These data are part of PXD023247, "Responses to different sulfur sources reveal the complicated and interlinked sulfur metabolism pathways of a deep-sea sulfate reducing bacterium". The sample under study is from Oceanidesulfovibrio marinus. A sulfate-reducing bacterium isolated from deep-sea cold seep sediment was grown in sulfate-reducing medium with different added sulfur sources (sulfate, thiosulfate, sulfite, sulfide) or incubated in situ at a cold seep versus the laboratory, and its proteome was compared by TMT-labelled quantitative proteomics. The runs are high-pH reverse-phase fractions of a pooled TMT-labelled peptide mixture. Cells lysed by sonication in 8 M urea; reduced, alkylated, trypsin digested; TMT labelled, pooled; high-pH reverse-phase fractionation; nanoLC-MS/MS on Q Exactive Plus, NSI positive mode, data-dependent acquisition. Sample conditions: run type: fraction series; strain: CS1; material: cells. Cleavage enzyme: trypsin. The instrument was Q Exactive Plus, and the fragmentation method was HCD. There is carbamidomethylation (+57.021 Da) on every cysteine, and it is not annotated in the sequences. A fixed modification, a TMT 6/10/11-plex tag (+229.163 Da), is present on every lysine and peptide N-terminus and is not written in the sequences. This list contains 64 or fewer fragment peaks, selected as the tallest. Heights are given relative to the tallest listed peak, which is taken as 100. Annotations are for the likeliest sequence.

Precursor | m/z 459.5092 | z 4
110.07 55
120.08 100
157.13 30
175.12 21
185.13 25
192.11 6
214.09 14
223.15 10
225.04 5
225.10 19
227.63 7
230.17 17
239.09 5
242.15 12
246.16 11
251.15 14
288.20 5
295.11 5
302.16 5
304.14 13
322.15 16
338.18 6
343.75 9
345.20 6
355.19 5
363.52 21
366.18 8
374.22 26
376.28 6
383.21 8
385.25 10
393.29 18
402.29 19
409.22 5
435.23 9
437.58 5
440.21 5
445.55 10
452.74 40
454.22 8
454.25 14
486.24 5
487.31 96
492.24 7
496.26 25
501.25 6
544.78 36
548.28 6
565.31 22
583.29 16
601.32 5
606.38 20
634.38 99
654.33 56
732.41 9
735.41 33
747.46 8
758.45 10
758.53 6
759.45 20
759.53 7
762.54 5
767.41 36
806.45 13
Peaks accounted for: y1 = 175.12; y2 = 246.16; y3 = 383.21; y3²⁺ = 192.11; y4 = 454.25; y4²⁺ = 227.63; y5 = 583.29; y6 = 654.33; y7 = 767.41; y8²⁺ = 452.74; y8³⁺ = 302.16; y9²⁺ = 496.26; y10²⁺ = 544.78; y10³⁺ = 363.52; y11²⁺ = 601.32; b2 = 374.22; b3 = 487.31; b4 = 634.38; b5 = 747.46; a4 = 606.38; LA-CO internal = 157.13; LA internal = 185.13; HL-CO internal = 223.15; SH internal = 225.10; HL internal = 251.15; PSH-H2O internal = 304.14; PSH internal = 322.15; SHL internal = 338.18; SHLA internal = 409.22; LPSH internal = 435.23; immonium H = 110.07; immonium F = 120.08; cleaved tag = 230.17
Interpretation: GSLFLPSHLAEAHAR, 0.99
PTMs: only the fixed ones; Chemical formula: C80[13C]4H132N23[15N]O22; Precursor error: +1.3 ppm; Explained intensity: 74%; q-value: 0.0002; Observed mass: 1834.008 Da; Order not fixed by the main ion series: G1-S2